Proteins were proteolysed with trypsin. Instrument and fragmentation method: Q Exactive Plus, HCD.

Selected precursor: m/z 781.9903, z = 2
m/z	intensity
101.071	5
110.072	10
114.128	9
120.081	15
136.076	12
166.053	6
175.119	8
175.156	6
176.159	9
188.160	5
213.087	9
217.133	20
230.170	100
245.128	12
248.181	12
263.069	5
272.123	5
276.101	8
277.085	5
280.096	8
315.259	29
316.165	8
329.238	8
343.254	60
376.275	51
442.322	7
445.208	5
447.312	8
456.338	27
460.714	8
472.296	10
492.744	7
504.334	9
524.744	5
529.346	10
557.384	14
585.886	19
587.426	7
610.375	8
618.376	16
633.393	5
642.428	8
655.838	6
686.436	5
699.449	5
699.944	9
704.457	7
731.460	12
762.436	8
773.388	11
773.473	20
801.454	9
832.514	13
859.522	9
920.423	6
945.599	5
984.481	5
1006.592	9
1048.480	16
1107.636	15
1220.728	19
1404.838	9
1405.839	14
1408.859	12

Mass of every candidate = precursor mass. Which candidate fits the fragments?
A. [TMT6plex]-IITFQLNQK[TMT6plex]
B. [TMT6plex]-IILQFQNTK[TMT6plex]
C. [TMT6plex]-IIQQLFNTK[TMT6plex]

A, sequence [TMT6plex]-IITFQLNQK[TMT6plex].

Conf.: confident
Identified fragments: 101.071 Q immonium, 120.081 F immonium, 230.170 tag ion, 315.259 a1, 343.254 b1, 376.275 y1, 456.338 b2, 504.334 y2, 557.384 b3, 618.376 y3, 704.457 b4, 731.460 y4, 773.473 parent-NH3 2+, 832.514 b5, 859.522 y5, 945.599 b6, 1006.592 y6, 1107.636 y7, 1220.728 y8